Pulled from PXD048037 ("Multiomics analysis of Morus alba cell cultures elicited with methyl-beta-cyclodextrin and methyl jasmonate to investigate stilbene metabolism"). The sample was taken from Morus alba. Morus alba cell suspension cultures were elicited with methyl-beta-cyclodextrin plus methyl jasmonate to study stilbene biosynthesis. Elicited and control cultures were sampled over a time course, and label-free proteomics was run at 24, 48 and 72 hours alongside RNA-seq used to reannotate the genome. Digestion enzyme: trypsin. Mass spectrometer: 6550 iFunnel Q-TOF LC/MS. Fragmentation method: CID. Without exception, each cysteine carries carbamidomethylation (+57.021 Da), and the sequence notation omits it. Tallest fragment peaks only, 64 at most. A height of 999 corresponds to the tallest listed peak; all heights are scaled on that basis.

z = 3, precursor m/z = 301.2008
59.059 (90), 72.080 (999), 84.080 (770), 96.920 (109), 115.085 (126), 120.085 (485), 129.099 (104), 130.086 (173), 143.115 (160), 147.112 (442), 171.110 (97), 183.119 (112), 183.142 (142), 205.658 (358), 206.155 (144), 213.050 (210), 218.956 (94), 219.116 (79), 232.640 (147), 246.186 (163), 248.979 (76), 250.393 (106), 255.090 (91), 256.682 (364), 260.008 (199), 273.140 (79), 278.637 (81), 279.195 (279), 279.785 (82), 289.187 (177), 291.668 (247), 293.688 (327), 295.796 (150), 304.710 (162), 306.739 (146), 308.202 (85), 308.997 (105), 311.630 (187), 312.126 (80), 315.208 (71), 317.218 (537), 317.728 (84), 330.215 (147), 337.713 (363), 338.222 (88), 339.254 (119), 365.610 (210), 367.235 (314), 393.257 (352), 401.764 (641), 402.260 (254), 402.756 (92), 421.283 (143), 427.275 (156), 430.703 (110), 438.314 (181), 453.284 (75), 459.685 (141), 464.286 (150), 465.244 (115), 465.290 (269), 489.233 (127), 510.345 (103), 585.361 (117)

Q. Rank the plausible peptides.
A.
1) VKPLFAVK (confidence 0.99)

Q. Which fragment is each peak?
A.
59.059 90 none
72.080 999 V immonium
84.080 770 K-NH3 immonium
96.920 109 none
115.085 126 none
120.085 485 none
129.099 104 none
130.086 173 y1-NH3
143.115 160 none
147.112 442 y1
171.110 97 none
183.119 112 none
183.142 142 none
205.658 358 none
206.155 144 none
213.050 210 none
218.956 94 none
219.116 79 none
232.640 147 none
246.186 163 y2
248.979 76 none
250.393 106 none
255.090 91 none
256.682 364 none
260.008 199 none
273.140 79 none
278.637 81 none
279.195 279 none
279.785 82 none
289.187 177 y5++
291.668 247 none
293.688 327 none
295.796 150 none
304.710 162 none
306.739 146 none
308.202 85 b3-NH3
308.997 105 none
311.630 187 none
312.126 80 none
315.208 71 none
317.218 537 y3
317.728 84 none
330.215 147 none
337.713 363 y6++
338.222 88 none
339.254 119 none
365.610 210 none
367.235 314 none
393.257 352 y7-NH3++
401.764 641 y7++
402.260 254 none
402.756 92 none
421.283 143 b4-NH3
427.275 156 none
430.703 110 none
438.314 181 b4
453.284 75 none
459.685 141 none
464.286 150 y4
465.244 115 none
465.290 269 none
489.233 127 none
510.345 103 none
585.361 117 none

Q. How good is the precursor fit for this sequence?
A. Taking 301.2005 as the calculated m/z, the error equals +1.0 ppm.

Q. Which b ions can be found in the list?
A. b4.

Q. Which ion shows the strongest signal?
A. What appears at m/z 72.080 is V immonium, namely the immonium ion of valine.

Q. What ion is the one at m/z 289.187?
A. The peak at m/z 289.187 is y5++: the last 5 residues (LFAVK), charge 2+.